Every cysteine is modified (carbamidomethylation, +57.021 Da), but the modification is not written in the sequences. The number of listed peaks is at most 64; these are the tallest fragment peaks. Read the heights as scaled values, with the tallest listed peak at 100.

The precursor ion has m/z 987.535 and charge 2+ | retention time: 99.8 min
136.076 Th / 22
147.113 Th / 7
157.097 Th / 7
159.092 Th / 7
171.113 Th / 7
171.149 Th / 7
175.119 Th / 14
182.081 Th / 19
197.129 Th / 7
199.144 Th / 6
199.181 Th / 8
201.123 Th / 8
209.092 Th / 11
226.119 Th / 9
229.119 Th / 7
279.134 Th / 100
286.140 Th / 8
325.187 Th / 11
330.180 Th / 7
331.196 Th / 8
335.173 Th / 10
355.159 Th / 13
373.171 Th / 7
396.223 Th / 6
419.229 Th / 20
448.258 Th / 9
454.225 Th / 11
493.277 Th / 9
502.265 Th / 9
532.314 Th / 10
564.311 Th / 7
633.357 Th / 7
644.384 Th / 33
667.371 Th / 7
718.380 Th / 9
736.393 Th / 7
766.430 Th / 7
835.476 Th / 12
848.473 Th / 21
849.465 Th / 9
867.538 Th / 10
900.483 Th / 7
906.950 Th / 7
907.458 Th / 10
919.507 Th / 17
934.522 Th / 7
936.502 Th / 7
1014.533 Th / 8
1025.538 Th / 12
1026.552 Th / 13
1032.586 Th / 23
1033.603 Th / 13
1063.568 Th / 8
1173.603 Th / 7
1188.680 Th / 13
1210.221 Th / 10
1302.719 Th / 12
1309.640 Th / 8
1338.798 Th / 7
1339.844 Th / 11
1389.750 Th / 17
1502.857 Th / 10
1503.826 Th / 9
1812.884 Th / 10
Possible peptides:
1) GVESVLSNGVLAGFPVLGMK | 0.90
Intensity explained: 30%
Precursor neutral mass: 1973.055 Da
Peak labels: [(147.113, "y1"), (335.173, "y3"), (448.258, "y4"), (644.384, "y6"), (848.473, "y8"), (919.507, "y9"), (1032.586, "y10"), (1188.680, "y12"), (1302.719, "y13"), (1389.750, "y14"), (1502.857, "y15"), (157.097, "b2"), (286.140, "b3"), (373.171, "b4"), (900.483, "y18-H2O^2+"), (355.159, "b4-H2O"), (454.225, "b5-H2O")]

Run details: The sample under study is from Ectocarpus siliculosus. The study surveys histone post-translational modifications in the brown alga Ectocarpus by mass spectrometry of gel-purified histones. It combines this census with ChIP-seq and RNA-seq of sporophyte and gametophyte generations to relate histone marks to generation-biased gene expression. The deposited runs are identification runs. Protease used: trypsin. Spectra from Q Exactive HF-X, fragmentation method HCD.